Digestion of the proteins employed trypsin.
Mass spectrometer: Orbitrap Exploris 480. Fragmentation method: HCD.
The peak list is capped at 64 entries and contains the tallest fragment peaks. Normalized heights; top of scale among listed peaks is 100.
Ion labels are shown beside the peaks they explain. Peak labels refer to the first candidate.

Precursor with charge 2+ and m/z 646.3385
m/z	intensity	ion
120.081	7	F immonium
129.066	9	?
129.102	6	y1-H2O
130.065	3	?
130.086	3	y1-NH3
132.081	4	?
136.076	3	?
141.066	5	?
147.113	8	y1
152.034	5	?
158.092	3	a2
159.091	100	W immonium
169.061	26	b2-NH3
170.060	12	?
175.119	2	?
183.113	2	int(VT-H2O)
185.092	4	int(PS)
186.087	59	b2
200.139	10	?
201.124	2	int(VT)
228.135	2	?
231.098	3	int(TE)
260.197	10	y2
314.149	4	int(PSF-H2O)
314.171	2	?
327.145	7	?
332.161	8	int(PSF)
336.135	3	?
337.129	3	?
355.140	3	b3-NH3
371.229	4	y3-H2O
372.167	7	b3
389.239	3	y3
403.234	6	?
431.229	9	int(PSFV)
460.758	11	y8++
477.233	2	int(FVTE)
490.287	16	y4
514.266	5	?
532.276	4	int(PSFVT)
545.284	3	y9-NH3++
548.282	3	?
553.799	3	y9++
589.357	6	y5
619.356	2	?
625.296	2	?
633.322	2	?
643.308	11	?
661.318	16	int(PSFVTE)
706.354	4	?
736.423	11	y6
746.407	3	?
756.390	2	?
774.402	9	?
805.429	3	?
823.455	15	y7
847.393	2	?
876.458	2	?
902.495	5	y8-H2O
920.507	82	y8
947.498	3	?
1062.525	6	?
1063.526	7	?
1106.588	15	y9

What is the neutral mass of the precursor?
1290.662 Da, i.e. (m/z − 1.00728) × 2.

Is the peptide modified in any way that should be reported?
No, there is none to report.

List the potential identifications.
GQWPSFVTEIK
Chance of being right: 0.99
Close rivals: none close

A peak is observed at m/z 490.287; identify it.
That peak, m/z 490.287, is y4: the last 4 residues (TEIK), charge 1+.

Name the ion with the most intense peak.
The signal at m/z 159.091 is annotated W immonium: the immonium ion of tryptophan.

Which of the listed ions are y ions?
y1, y2, y3, y4, y5, y6, y7, y8 and y9.

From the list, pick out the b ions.
b2 and b3.